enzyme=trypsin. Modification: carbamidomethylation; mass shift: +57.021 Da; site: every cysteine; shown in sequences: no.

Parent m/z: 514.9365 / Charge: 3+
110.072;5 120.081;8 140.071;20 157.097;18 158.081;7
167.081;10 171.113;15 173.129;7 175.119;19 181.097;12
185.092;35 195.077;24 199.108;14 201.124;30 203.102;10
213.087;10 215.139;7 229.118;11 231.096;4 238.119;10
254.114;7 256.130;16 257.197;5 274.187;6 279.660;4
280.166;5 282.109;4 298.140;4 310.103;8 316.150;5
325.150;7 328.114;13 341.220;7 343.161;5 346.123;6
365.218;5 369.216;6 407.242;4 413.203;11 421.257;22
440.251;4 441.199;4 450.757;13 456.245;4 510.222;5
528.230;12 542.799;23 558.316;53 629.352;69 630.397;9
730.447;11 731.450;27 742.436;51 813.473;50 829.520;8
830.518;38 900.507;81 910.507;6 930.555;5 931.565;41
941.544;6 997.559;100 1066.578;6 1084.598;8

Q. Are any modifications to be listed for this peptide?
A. No, none.

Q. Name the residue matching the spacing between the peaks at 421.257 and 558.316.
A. Subtraction gives 137.059, which matches the residue mass of histidine (H) (137.059).

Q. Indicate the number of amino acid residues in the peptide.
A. Number of residues: 14.

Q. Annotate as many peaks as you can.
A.
175.12 y1 +R
274.19 y2 +V
421.26 y3 +F
558.32 y4 +H
279.66 y4(2+)
629.35 y5 +A
742.44 y6 +L
813.47 y7 +A
407.24 y7(2+)
900.51 y8 +S
450.76 y8(2+)
997.56 y9 +P
1084.60 y10 +S
542.80 y10(2+)
231.10 b2 +ET
346.12 b3 +D
1066.58 y10-H2O
213.09 b2-H2O
328.11 b3-H2O
441.20 b4-H2O
528.23 b5-H2O
203.10 a2
157.10 internal SP-CO
167.08 internal SP-H2O
173.13 internal LS-CO
185.09 internal SP
201.12 internal LS
229.12 internal DL
238.12 internal PSA-H2O
256.13 internal PSA
298.14 internal DLS-H2O
316.15 internal DLS
343.16 internal SPSA
369.22 internal PSAL
413.20 internal DLSP
440.25 internal PSALA
110.07 immonium H
120.08 immonium F

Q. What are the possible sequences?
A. ETDLSPSALAHFVR
Chance of being right: 0.99
Alternative assignments: none found

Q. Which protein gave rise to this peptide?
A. Proteasome subunit beta (SMACR_04055, A0A8S8ZZJ0), residues 72 to 85.